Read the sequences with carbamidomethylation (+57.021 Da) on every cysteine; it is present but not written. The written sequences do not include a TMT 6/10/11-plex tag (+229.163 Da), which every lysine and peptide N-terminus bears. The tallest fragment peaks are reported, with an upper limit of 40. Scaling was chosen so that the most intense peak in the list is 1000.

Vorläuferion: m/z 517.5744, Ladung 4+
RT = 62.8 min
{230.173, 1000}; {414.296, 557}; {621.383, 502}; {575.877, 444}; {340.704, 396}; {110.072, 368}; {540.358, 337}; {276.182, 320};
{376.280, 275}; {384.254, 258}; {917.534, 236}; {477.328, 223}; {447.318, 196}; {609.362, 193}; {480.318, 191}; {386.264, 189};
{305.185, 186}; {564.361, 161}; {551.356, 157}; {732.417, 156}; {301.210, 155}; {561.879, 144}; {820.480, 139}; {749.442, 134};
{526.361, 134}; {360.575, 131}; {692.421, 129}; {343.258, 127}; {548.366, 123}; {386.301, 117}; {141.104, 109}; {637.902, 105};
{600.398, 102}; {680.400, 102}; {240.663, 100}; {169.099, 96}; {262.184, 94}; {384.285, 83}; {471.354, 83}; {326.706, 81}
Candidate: LHELKPAQGSTKA
Chance of being right: 0.80
Competing matches: LHELKAPQGSTKA [0.20]
The order of two neighbouring residues is in doubt.
Interpreted peaks, taking the likeliest candidate:
m/z 447.318: y2
m/z 548.366: y3
m/z 692.421: y5
m/z 820.480: y6
m/z 343.258: b1
m/z 480.318: b2
m/z 240.663: b2++
m/z 609.362: b3
m/z 305.185: b3++
m/z 540.358: b5++
m/z 360.575: b5+++
m/z 526.361: internal KPA
m/z 600.398: internal ELK
m/z 110.072: immonium H
m/z 230.173: intact tag

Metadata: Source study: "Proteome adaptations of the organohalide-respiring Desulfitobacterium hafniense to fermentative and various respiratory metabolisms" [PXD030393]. Species of origin: Desulfitobacterium hafniense DCB-2. The peptides result from digestion with trypsin. The instrument in this experiment was Orbitrap Fusion Lumos; ions were fragmented by HCD.